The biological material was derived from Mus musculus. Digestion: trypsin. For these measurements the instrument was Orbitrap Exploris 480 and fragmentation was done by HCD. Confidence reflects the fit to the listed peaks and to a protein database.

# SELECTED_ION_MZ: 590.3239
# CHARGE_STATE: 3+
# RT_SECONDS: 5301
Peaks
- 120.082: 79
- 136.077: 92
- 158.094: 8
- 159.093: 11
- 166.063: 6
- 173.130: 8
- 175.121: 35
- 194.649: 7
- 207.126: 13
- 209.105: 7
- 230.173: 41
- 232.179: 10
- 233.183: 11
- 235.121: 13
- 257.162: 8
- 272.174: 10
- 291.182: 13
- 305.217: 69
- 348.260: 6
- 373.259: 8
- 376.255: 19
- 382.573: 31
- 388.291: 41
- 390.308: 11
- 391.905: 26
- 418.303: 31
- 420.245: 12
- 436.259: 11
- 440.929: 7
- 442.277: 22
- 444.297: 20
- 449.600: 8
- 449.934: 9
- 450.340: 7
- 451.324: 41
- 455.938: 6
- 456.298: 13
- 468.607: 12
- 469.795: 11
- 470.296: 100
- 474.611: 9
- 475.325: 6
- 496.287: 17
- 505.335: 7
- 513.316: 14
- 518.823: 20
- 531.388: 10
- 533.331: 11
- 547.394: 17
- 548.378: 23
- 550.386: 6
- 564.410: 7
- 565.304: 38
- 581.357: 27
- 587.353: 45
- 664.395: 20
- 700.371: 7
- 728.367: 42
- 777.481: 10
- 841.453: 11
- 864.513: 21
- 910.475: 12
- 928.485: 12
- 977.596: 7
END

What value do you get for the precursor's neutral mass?
Computed: 1767.950 Da. Method: (m/z − 1.00728) × 3.

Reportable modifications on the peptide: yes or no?
Yes, the peptide has a TMTpro tag on the N-terminus and oxidation on M7.

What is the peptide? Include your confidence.
[TMTpro]-MEYLSLM[Oxidation]HAVVR (prob. 99%)

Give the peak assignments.
136.077: Imm-Y
158.094: y1-NH3+
175.121: y1+
257.162: y2-NH3+
291.182: y5++
305.217: cleaved tag
373.259: y3+
436.259: b1+
444.297: y4+
565.304: b2+
581.357: y5+
664.395: y6-CH4SO+
700.371: a3+
728.367: b3+
777.481: y7-CH4SO+
841.453: b4+
864.513: y8-CH4SO+
910.475: b5-H2O+
928.485: b5+
977.596: y9-CH4SO+

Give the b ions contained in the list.
b1, b2, b3, b4 and b5.